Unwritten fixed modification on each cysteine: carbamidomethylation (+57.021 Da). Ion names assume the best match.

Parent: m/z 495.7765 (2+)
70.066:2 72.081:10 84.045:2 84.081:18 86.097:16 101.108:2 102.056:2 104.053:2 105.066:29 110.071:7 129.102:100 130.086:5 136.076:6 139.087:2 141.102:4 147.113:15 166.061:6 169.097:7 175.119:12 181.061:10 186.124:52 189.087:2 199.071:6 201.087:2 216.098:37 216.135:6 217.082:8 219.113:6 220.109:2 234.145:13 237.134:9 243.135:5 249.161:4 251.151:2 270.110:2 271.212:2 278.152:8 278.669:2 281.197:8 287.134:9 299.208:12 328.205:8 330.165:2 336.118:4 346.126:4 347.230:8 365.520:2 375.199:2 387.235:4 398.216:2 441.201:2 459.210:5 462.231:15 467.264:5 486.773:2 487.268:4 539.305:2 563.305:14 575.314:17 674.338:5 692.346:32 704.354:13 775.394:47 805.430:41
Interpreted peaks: {"y(1)": 147.113, "y(2)": 234.145, "y(3)": 347.230, "y(5)": 563.305, "y(6)": 692.346, "y(7)": 805.430, "y(8)++": 467.264, "b(2)": 186.124, "b(3)": 299.208, "y(1)-H2O": 129.102, "y(1)-NH3": 130.086, "y(2)-H2O": 216.135, "y(6)-H2O": 674.338, "b(2)-NH3": 169.097, "b(3)-H2O": 281.197, "a(3)": 271.212, "precursor-H2O++": 486.773, "precursor-NH3++": 487.268, "internal IES": 330.165, "internal ESE": 346.126, "internal IESE": 459.210, "imm. E-H2O": 84.045, "imm. K-NH3": 84.081, "imm. L/I": 86.097, "imm. K": 101.108, "imm. E": 102.056}
Leading candidate: GKIESELSK, almost certain, 99%
Chemical formula: C42H75N11O16
Calculated monoisotopic mass: 989.5393 Da
Mass error: -0.9 ppm
Share of listed intensity explained: 55%

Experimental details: The peptides result from digestion with trypsin. Spectrometer: Q Exactive HF.